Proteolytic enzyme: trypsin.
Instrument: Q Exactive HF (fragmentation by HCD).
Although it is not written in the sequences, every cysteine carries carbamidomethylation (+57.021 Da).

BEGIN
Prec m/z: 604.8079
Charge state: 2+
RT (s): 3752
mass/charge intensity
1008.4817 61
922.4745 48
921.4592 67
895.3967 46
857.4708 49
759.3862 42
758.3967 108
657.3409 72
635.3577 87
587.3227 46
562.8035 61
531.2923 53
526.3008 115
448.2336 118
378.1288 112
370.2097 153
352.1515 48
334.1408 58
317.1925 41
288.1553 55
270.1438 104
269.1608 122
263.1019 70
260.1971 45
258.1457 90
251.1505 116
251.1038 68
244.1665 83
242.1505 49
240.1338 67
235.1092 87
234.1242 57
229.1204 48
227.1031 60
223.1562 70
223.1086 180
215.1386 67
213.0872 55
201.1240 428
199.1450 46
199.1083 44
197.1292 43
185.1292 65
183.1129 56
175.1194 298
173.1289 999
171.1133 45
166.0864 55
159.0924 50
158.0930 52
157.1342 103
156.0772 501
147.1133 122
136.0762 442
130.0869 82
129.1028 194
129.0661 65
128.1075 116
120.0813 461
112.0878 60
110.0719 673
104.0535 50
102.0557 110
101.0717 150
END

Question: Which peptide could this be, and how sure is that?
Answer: SLSYTMGVTLH
Reliability: probable, 90%

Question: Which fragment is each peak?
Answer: {"y1+": 156.0772, "y2+": 269.1608, "y3+": 370.2097, "y5+": 526.3008, "y6+": 657.3409, "y7+": 758.3967, "y8+": 921.4592, "y9+": 1008.4817, "b2+": 201.1240, "b3+": 288.1553, "y2-H2O+": 251.1505, "b2-H2O+": 183.1129, "b3-H2O+": 270.1438, "a2+": 173.1289, "TL-H2O internal": 197.1292, "TL internal": 215.1386, "SY-CO internal": 223.1086, "GVT-H2O internal": 240.1338, "SY internal": 251.1038, "GVT internal": 258.1457, "SYT-H2O internal": 334.1408, "SYT internal": 352.1515, "Imm-M": 104.0535, "Imm-H": 110.0719, "Imm-Y": 136.0762}

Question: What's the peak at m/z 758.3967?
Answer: The identity of the m/z 758.3967 peak is y7+: the last 7 residues (TMGVTLH), charge 1+.

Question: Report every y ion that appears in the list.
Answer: y1, y2, y3, y5, y6, y7, y8 and y9.

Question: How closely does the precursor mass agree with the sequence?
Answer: The deviation from the calculated m/z of 604.8026 is +8.7 ppm.